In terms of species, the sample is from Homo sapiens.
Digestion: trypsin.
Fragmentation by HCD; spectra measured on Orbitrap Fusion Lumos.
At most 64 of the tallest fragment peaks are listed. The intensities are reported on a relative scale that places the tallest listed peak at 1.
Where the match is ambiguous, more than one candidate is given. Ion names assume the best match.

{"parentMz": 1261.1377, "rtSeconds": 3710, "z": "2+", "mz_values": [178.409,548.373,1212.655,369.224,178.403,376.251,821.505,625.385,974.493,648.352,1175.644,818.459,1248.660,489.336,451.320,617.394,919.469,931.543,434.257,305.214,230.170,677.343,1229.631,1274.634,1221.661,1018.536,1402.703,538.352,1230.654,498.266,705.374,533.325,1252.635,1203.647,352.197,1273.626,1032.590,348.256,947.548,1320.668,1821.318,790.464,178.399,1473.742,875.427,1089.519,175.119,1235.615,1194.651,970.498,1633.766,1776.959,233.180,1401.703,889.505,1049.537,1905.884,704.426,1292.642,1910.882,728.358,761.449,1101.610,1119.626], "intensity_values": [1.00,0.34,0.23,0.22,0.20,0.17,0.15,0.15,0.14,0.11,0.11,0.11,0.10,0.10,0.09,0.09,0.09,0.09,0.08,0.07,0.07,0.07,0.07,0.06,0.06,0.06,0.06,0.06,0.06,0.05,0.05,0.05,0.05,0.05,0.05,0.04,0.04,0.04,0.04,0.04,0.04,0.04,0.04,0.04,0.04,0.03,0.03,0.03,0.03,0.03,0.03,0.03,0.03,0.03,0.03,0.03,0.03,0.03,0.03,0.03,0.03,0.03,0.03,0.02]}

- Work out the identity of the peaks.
  m/z 175.119: y1
m/z 369.224: y3
m/z 498.266: y4
m/z 728.358: y6
m/z 875.427: y7
m/z 974.493: y8
m/z 1089.519: y9
m/z 1401.703: y13
m/z 376.251: b1
m/z 489.336: b2
m/z 617.394: b3
m/z 704.426: b4
m/z 761.449: b5
m/z 889.505: b6
m/z 1049.537: b7
m/z 352.197: y3-17
m/z 348.256: a1
m/z 305.214: cleaved tag

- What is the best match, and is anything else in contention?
  [+304.2071]-ALQSGQC[+57.0215]AGAALDVFTEEPPR 0.99